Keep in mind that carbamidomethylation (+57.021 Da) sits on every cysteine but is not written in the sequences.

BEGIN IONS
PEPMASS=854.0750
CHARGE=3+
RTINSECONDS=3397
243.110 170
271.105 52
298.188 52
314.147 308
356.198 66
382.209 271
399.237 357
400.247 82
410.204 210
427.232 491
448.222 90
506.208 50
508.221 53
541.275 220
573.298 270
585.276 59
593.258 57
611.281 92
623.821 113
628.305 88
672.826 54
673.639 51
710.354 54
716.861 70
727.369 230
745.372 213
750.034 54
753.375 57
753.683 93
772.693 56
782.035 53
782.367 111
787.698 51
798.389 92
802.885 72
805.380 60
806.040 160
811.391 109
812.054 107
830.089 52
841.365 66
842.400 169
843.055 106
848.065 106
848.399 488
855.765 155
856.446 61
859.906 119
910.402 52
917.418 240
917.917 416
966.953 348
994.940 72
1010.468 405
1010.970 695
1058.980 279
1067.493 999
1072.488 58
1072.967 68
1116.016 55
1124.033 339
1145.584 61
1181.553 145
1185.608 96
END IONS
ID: AGANINSVDNDGWTPLHAAAHWDK (0.65); else AGANLNSVDNDGWTPLHAAAHWDK (0.35)
The I/L forms fit the peaks equally well.
Neutral mass: 2559.203 Da
Peak annotations (first sequence): 243.110 internal GAN; 314.147 b4; 399.237 a5; 410.204 b5-NH3; 427.232 b5; 448.222 y3; 541.275 b6; 573.298 y10²⁺; 585.276 y4; 611.281 b7-NH3; 623.821 y11²⁺; 628.305 b7; 710.354 b8-NH3; 716.861 y12²⁺; 727.369 b8; 745.372 y13²⁺; 798.389 y7; 802.885 y14²⁺; 842.400 b9; 848.065 precursor-H2O³⁺; 848.399 precursor-NH3³⁺; 859.906 y15²⁺; 966.953 y17²⁺; 1010.468 y18²⁺; 1010.970 y18²⁺ 13C; 1058.980 y19-NH3²⁺; 1067.493 y19²⁺; 1124.033 y20²⁺; 1145.584 y10

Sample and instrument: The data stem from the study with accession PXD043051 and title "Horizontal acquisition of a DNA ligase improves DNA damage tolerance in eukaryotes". The specimen is from Adineta vaga. Recorded for this sample: material: whole animal soluble protein extract. Protease: trypsin. Analysis was carried out on timsTOF Pro.